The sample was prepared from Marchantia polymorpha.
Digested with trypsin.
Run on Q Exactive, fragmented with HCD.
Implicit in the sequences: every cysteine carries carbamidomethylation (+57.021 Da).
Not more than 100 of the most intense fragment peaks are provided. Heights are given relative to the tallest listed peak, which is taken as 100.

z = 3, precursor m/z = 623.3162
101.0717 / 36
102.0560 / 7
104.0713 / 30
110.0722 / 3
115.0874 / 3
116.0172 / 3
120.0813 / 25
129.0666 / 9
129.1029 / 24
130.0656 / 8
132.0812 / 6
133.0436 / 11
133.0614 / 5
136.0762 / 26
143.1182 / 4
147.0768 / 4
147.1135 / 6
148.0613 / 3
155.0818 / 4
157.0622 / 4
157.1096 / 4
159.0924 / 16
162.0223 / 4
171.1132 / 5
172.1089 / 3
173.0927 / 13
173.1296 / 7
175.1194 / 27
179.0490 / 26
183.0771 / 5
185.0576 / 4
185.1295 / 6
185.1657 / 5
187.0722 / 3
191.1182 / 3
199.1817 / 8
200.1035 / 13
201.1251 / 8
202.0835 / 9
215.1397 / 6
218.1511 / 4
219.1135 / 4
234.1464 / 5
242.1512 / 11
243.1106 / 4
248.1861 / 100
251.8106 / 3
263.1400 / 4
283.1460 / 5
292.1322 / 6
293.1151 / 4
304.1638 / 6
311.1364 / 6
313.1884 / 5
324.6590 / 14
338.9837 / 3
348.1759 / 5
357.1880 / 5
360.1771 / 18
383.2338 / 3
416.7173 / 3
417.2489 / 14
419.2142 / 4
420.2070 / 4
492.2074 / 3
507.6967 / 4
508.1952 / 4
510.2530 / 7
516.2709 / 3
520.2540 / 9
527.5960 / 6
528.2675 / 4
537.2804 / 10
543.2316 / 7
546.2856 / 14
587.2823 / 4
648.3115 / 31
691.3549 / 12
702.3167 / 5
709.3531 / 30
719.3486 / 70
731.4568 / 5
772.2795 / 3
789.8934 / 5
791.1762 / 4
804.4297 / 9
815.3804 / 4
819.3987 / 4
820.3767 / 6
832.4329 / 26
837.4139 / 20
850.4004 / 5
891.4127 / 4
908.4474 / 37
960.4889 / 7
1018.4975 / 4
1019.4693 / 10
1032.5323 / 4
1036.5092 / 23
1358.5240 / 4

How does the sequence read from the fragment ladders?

Charge 3+ and m/z 623.3162 put the neutral mass of the precursor at 1866.927 Da.

y ions in order from the C-terminus, measured from water plus a proton (19.018):
y1 175.1194: +156.1016 = R
y2 304.1638: +129.0444 = E
y3 417.2489: +113.0851 = L/I
y4 546.2856: +129.0367 = E
y5 709.3531: +163.0675 = Y
y6 837.4139: +128.0608 = Q
y7 908.4474: +71.0335 = A
y8 1036.5092: +128.0618 = Q
MH+ - last y ion: 831.42 = a stretch of undetermined residues

b series | from N-terminus | start H+ (1.007):
b? 357.1880: +356.1807 = a stretch of undetermined residues
b? 520.2540: +163.0660 = Y
b? 648.3115: +128.0575 = Q
b? 719.3486: +71.0371 = A
b? 832.4329: +113.0843 = L/I
b? 960.4889: +128.0560 = Q

Together the steps give <356.1807>YQALQAQYELER, with each open stretch written as its mass. Each L may be isoleucine.

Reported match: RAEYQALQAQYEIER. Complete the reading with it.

356.1807 Da is RAE, whose residues add up to 356.181.
The whole peptide comes to 1866.922 Da, against 1866.927 measured.

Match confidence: 99%
Identified fragments:
101.0717 Q immonium
102.0560 E immonium
136.0762 Y immonium
157.1096 y1-H2O
172.1089 int(QA-CO)
175.1194 y1
185.1295 int(AL)
200.1035 int(QA)
242.1512 int(LQ)
292.1322 int(YQ)
293.1151 int(EY)
304.1638 y2
313.1884 int(QAL)
324.6590 b5^2+
357.1880 b3
360.1771 b6^2+
416.7173 b7^2+
417.2489 y3
419.2142 y6^2+
492.2074 int(AEYQ)
510.2530 y8-NH3^2+
516.2709 b9^2+
520.2540 b4
546.2856 y4
648.3115 b5
691.3549 a6
702.3167 b6-NH3
709.3531 y5
719.3486 b6
819.3987 y6-H2O
820.3767 y6-NH3
832.4329 b7
837.4139 y6
891.4127 y7-NH3
908.4474 y7
960.4889 b8
1018.4975 y8-H2O
1019.4693 y8-NH3
1036.5092 y8